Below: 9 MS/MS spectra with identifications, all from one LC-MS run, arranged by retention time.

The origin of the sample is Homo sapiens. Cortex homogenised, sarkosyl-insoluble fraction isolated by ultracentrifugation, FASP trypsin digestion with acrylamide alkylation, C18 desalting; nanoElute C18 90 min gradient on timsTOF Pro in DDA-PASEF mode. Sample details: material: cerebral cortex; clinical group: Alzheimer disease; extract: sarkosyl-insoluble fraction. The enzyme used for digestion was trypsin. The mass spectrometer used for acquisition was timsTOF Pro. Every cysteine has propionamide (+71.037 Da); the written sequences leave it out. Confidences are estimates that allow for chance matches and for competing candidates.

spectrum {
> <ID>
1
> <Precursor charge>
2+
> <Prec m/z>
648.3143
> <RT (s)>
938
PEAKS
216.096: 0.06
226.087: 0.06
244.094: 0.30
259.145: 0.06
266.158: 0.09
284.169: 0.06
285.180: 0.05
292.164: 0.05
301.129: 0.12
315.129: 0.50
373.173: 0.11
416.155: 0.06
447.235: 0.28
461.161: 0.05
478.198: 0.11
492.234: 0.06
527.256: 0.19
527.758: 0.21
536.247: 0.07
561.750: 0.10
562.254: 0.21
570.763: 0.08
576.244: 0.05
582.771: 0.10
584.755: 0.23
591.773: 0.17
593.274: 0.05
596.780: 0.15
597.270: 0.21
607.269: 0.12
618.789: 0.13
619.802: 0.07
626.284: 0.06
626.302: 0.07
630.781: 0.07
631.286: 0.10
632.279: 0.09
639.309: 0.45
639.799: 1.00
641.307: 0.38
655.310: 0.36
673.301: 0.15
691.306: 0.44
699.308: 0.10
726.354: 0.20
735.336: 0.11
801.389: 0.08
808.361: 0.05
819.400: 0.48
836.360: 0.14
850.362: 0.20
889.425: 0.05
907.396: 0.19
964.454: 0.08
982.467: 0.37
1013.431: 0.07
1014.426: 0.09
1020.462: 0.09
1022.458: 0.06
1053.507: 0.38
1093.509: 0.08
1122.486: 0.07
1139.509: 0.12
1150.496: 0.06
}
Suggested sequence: RPQSADAYMTR (prob. 0.99)
PTMs: none
Molecular formula: C53H86N18O18S
Mass error: +4.0 ppm
Protein match: WD repeat-containing protein 47 (WDR47, O94967)
Location: 301-311
Matched peaks: 259.145 (y2-NH3), 561.750 (y10-NH3(2+)), 639.309 (prec-H2O(2+)), 639.799 (prec-NH3(2+)), 641.307 (y5), 655.310 (b6), 726.354 (b7), 889.425 (b8), 1020.462 (b9), 1122.486 (y10-NH3), 1139.509 (y10)

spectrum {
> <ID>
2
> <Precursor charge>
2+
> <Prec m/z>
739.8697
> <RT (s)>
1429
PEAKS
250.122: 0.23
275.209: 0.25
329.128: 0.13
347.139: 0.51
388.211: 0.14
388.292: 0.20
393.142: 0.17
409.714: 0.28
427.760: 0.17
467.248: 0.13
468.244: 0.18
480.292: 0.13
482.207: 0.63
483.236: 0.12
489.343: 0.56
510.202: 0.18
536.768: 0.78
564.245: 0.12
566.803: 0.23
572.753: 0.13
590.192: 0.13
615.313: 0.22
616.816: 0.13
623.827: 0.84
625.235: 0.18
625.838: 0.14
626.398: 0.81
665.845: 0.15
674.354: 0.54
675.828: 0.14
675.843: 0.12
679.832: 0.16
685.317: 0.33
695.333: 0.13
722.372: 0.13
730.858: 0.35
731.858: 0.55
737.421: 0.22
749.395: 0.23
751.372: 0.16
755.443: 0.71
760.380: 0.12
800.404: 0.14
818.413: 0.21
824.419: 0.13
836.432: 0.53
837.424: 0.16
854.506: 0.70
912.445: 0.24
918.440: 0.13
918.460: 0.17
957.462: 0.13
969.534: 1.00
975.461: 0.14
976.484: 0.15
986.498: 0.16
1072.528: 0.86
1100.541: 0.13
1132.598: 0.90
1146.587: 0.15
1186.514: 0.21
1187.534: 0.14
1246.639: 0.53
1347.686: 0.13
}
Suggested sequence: MTNYDVEHTIKK (prob. 0.99)
PTMs: none
Molecular formula: C64H103N17O21S
Mass error: +0.9 ppm
Protein match: Annexin A6 (ANXA6, P08133)
Location: 569-580
Matched peaks: 275.209 (y2), 329.128 (b3-H2O), 347.139 (b3), 388.292 (y3), 393.142 (int NYD), 427.760 (y7(2+)), 480.292 (int HTIK), 482.207 (a4), 489.343 (y4), 510.202 (b4), 566.803 (y9(2+)), 615.313 (y10-NH3(2+)), 623.827 (y10(2+)), 625.235 (b5), 626.398 (y5), 665.845 (y11-NH3(2+)), 674.354 (y11(2+)), 730.858 (prec-H2O(2+)), 737.421 (y6-H2O), 755.443 (y6), 854.506 (y7), 969.534 (y8), 1132.598 (y9), 1186.514 (b10-H2O), 1246.639 (y10), 1347.686 (y11)

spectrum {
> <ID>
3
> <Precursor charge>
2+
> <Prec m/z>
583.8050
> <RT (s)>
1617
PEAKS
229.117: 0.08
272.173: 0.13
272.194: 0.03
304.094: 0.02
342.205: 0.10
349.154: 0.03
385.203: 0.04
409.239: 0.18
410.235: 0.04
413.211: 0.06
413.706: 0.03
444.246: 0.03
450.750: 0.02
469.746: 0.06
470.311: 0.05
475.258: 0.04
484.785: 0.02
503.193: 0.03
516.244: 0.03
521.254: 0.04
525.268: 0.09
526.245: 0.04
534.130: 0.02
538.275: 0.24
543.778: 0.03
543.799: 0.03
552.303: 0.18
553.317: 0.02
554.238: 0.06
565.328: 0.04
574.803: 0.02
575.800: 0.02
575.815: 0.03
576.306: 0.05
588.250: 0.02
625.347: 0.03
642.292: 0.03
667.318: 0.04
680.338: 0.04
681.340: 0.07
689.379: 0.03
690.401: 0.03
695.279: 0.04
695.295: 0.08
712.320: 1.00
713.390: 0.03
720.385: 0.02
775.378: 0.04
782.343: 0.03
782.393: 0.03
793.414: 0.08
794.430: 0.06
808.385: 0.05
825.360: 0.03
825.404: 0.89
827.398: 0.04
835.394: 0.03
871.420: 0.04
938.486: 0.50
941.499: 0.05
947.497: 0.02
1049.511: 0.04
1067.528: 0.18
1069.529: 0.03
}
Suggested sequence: VEILCEHPR (prob. 0.99)
PTMs: only the fixed ones
Molecular formula: C50H83N15O15S
Mass error: +3.5 ppm
Protein match: Galectin-related protein (LGALSL, Q3ZCW2)
Location: 126-134
Matched peaks: 229.117 (b2), 272.173 (y2), 304.094 (int CE), 342.205 (b3), 409.239 (y3), 413.211 (y6(2+)), 469.746 (y7(2+)), 521.254 (y4-NH3), 525.268 (y8-H2O(2+)), 538.275 (y4), 554.238 (int LCEH), 574.803 (prec-H2O(2+)), 695.295 (y5-NH3), 712.320 (y5), 808.385 (y6-NH3), 825.404 (y6), 938.486 (y7), 1049.511 (y8-H2O), 1067.528 (y8)

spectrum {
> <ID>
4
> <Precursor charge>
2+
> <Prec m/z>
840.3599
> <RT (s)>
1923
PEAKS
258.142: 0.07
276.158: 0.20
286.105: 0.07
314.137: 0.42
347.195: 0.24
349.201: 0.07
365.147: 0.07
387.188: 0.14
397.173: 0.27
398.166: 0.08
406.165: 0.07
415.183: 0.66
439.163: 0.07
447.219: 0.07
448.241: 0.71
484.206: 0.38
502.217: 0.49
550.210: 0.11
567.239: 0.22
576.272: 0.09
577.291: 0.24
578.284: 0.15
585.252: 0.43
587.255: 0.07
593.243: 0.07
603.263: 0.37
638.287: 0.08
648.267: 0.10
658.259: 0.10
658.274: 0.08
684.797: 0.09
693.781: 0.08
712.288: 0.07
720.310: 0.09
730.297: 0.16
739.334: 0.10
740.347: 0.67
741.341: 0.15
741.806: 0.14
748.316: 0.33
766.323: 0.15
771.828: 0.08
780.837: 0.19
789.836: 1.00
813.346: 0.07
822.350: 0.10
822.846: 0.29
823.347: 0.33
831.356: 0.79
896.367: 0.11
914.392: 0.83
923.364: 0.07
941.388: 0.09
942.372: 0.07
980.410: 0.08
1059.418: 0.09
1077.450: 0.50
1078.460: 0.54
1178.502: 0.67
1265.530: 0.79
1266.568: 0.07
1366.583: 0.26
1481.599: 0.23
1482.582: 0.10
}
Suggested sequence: TPDTSTYCYETAEK (prob. 0.99)
PTMs: only the fixed ones
Molecular formula: C71H106N16O29S
Mass error: +1.2 ppm
Protein match: Microtubule-associated protein 1B (MAP1B, P46821)
Location: 2034-2047
Matched peaks: 258.142 (y2-H2O), 276.158 (y2), 314.137 (b3), 347.195 (y3), 387.188 (a4), 397.173 (b4-H2O), 415.183 (b4), 439.163 (int TYC), 448.241 (y4), 484.206 (b5-H2O), 502.217 (b5), 577.291 (y5), 585.252 (b6-H2O), 603.263 (b6), 740.347 (y6), 748.316 (b7-H2O), 766.323 (b7), 780.837 (y13-H2O(2+)), 789.836 (y13(2+)), 831.356 (prec-H2O(2+)), 896.367 (y7-H2O), 914.392 (y7), 1077.450 (y8), 1078.460 (y8 13C), 1178.502 (y9), 1265.530 (y10), 1366.583 (y11), 1481.599 (y12)

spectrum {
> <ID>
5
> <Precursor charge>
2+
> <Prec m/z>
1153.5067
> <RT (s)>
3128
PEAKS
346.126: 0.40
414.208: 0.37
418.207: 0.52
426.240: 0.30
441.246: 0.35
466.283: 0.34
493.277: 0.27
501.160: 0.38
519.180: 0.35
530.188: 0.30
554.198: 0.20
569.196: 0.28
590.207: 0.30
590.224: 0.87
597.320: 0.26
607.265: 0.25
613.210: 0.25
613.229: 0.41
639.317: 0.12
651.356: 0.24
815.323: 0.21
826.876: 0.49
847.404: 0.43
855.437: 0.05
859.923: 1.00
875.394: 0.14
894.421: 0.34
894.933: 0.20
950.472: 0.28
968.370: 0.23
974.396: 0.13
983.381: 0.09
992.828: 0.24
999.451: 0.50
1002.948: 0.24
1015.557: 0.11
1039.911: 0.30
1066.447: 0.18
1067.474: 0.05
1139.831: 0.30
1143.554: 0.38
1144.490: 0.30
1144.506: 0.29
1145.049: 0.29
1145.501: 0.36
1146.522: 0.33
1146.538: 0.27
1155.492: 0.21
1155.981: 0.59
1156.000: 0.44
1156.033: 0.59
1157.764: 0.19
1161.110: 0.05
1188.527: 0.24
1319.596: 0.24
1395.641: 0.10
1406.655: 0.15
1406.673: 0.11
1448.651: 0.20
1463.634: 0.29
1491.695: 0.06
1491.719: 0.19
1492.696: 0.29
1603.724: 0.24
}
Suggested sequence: [Acetyl]-METDAPQPGLASPDSPHDPCK (prob. 0.90)
PTMs: acetylation on the N-terminus
Molecular formula: C96H148N26O36S2
Mass error: -0.1 ppm
Protein match: RNA-binding protein Musashi homolog 1 (MSI1, O43347)
Location: 1-21
Matched peaks: 418.207 (y3), 501.160 (b4-H2O), 519.180 (b4), 590.207 (b5), 815.323 (b7), 894.421 (y17(2+)), 1066.447 (y9), 1144.506 (prec-H2O(2+)), 1319.596 (b13-H2O), 1491.695 (y14)

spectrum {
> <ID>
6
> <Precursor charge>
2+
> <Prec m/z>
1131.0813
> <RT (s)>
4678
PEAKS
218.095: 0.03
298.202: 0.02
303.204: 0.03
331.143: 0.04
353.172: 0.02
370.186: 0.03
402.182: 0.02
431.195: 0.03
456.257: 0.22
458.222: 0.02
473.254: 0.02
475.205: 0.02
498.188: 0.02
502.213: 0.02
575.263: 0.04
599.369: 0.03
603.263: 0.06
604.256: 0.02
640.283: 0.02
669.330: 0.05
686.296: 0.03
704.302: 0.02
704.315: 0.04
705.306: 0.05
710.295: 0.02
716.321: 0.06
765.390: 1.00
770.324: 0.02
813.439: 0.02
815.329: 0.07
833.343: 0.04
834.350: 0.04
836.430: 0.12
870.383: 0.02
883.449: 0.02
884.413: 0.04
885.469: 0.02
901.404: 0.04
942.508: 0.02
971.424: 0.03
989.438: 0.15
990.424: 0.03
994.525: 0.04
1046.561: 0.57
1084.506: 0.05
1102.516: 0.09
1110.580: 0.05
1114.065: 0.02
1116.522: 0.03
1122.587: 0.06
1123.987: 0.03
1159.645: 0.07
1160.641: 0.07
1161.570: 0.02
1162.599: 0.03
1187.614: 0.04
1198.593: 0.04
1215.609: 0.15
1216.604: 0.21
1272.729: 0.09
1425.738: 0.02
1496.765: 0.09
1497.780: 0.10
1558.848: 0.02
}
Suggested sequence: CVGSGGATEGVLLPLAPPDPSPR (prob. 0.99)
PTMs: only the fixed ones
Molecular formula: C98H161N27O32S
Mass error: -1.8 ppm
Protein match: Intercellular adhesion molecule 5 (ICAM5, Q9UMF0)
Location: 608-630
Matched peaks: 331.143 (b3), 456.257 (y4), 475.205 (b5), 575.263 (a7), 603.263 (b7), 686.296 (b8-H2O), 704.302 (b8), 765.390 (y7), 815.329 (b9-H2O), 833.343 (b9), 834.350 (b9 13C), 836.430 (y8), 885.469 (y18-NH3(2+)), 971.424 (b11-H2O), 989.438 (b11), 994.525 (y21(2+)), 1046.561 (y10), 1084.506 (b12-H2O), 1102.516 (b12), 1122.587 (prec-NH3(2+)), 1159.645 (y11), 1160.641 (y11 13C), 1187.614 (a13), 1215.609 (b13), 1216.604 (b13 13C), 1272.729 (y12), 1425.738 (b15), 1496.765 (b16), 1497.780 (b16 13C)

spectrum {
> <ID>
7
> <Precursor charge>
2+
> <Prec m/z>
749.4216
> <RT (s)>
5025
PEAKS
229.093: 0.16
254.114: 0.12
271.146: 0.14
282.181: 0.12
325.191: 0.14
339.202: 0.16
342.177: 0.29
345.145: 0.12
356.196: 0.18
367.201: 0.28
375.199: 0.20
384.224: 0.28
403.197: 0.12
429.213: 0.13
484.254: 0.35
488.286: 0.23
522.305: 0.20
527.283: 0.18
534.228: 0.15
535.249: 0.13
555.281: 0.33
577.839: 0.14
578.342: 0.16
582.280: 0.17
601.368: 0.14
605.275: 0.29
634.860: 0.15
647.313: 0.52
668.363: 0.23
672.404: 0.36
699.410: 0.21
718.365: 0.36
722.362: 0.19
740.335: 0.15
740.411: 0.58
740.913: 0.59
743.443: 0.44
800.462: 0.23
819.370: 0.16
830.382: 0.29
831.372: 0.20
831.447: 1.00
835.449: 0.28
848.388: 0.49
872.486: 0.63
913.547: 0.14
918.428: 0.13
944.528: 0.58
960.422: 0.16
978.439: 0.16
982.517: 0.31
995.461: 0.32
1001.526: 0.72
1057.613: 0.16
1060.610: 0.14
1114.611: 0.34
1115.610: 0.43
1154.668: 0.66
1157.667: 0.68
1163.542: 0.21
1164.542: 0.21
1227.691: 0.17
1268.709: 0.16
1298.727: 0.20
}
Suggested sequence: QAALLEEAALLAER (prob. 0.99)
PTMs: none
Molecular formula: C65H112N18O22
Mass error: +5.9 ppm
Protein match: Spectrin beta chain, non-erythrocytic 4 (SPTBN4, Q9H254)
Location: 1038-1051
Matched peaks: 254.114 (b3-NH3), 367.201 (b4-NH3), 375.199 (y3), 384.224 (b4), 488.286 (y4), 601.368 (y5), 672.404 (y6), 740.411 (prec-H2O(2+)), 740.913 (prec-H2O(2+) 13C), 743.443 (y7), 872.486 (y8), 1001.526 (y9), 1114.611 (y10), 1115.610 (y10 13C), 1227.691 (y11), 1298.727 (y12)
Another precursor seems to contribute: NNLPFLTNVTLPR, charge 2, m/z 749.92; its peaks: 229.093 (b2), 342.177 (b3), 699.410 (y6), 800.462 (y7), 913.547 (y8), 1060.610 (y9), 1157.667 (y10)

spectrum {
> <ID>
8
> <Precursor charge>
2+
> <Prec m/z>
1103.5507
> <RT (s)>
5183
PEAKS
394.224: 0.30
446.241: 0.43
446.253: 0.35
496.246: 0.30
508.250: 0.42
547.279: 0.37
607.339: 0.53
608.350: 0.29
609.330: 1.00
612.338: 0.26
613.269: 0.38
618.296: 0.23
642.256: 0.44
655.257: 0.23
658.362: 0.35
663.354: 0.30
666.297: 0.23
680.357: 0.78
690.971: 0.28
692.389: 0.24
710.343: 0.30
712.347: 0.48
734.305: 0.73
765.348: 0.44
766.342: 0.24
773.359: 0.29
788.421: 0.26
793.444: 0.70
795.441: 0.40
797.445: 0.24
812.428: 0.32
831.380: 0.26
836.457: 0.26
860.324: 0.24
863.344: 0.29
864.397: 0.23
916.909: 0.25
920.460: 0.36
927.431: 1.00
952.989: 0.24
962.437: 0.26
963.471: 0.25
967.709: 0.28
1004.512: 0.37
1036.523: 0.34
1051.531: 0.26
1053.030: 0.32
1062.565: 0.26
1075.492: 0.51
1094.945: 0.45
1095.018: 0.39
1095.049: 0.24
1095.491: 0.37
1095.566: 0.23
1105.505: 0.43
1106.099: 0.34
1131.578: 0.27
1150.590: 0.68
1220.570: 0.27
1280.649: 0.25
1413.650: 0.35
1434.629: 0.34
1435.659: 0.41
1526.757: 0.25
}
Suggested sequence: TPPEAIALCSSLLEYTPSSR (prob. 0.90)
PTMs: only the fixed ones
Molecular formula: C96H156N24O33S
Mass error: -5.4 ppm
Protein match: Glycogen synthase kinase-3 alpha (GSK3A, P49840)
Location: 372-391
Matched peaks: 446.241 (y4), 496.246 (b5), 547.279 (y5), 609.330 (b6), 680.357 (b7), 710.343 (y6), 793.444 (b8), 1004.512 (y18(2+)), 1036.523 (b10-H2O), 1053.030 (y19(2+)), 1095.049 (prec-NH3(2+)), 1413.650 (y12), 1526.757 (y13)

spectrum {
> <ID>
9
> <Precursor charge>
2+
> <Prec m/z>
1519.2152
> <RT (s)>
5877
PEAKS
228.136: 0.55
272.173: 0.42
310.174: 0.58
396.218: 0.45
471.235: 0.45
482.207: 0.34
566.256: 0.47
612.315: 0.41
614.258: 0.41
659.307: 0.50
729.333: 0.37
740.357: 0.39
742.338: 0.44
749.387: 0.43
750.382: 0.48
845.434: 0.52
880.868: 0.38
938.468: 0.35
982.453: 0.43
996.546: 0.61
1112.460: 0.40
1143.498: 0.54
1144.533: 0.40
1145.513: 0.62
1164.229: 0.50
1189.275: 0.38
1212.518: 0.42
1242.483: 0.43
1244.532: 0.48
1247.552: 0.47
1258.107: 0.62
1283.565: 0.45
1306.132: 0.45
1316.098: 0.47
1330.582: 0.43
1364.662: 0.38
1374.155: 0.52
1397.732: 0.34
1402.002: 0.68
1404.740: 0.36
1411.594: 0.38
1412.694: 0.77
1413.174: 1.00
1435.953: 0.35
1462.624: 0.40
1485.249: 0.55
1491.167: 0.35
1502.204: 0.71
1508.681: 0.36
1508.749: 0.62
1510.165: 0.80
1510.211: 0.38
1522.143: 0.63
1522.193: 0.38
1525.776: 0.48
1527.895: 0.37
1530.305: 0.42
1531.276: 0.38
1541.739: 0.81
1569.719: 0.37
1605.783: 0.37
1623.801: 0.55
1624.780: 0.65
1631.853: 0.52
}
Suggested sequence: TNPANIEGNAETAQVLGLTPWMDYEFR (prob. 0.90)
PTMs: none
Molecular formula: C134H201N35O44S
Mass error: -4.2 ppm
Protein match: Contactin-2 (CNTN2, Q02246)
Location: 658-684
Matched peaks: 729.333 (y5), 740.357 (b7), 982.453 (b10), 1143.498 (y8), 1244.532 (y9), 1283.565 (b13), 1510.211 (prec-H2O(2+)), 1605.783 (b16-H2O), 1623.801 (b16)